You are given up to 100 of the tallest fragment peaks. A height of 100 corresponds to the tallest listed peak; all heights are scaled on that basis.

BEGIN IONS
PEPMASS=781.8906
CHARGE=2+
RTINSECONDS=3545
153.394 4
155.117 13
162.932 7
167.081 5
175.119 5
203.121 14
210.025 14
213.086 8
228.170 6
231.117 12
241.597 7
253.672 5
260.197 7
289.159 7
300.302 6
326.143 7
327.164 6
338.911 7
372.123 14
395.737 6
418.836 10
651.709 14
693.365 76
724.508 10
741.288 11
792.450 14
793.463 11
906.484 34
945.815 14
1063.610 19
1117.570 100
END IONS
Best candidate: VMTNPNNVSAFVNR
Match confidence: very strong
Formula: C66H107N21O21S
Monoisotopic mass: 1561.7671 Da
Error: -0.3 ppm
Backbone bonds with an ion: 7 of 13
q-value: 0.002
Order not fixed by the main ion series: V1-M2, T3-N4, P5-N6, S9-V12
Peak annotations:
1117.570 → y10+
693.365 → y6+
906.484 → y8+
792.450 → y7+
203.121 → a2+
231.117 → b2+
289.159 → y2+
326.143 → internal NPN
175.119 → y1+

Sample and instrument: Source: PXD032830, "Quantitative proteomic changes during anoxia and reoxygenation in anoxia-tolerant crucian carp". The study asks how the proteome of the anoxia-tolerant crucian carp responds to anoxia and reoxygenation. Brain, heart and liver from fish kept in normoxia, five days of anoxia, or five days of anoxia plus one day of reoxygenation (six fish per group) were analysed by label-free proteomics. Conditions of this sample: organism: Carassius carassius. The proteins had been digested by trypsin. The peptides were measured on Q Exactive.